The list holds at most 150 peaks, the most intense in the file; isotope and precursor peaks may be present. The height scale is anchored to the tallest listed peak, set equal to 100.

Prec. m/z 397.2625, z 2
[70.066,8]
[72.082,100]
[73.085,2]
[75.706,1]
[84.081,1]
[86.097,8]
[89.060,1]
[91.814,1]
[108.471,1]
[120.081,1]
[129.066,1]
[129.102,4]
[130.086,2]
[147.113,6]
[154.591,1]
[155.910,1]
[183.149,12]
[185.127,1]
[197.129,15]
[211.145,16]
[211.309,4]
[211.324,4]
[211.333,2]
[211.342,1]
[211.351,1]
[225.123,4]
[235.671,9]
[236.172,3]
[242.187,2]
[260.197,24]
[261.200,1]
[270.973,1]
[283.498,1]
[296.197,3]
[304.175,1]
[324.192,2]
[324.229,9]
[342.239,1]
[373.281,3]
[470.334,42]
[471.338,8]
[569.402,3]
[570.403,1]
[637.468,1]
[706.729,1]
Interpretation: (pyro)-QIVPILK (firm)
Monoisotopic mass: 792.5109 Da
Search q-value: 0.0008
Protein match: Fructose-bisphosphate aldolase class 1 (fda, P74309)
Species: Synechocystis sp.
Measured neutral mass: 792.510 Da
Labelled peaks: imm. P 70.066, imm. V 72.082, imm. V iso1 73.085, imm. K-NH3 84.081, imm. L/I 86.097, y1-H2O 129.102, y1-NH3 130.086, y1 147.113, internal PI-CO 183.149, a2 197.129, internal PI 211.145, b2 225.123, y4++ 235.671, y4++ iso1 236.172, y2-H2O 242.187, y2 260.197, y2 iso1 261.200, a3 296.197, b3 324.192, internal PIL 324.229, y3 373.281, y4 470.334, y4 iso1 471.338, y5 569.402, y5 iso1 570.403

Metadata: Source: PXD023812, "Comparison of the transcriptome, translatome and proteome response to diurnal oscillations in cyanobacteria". The sample is from Synechocystis sp. PCC 6803 substr. GT-I. Proteins were cut into peptides with trypsin. The instrument in this experiment was Q Exactive HF; ions were fragmented by HCD.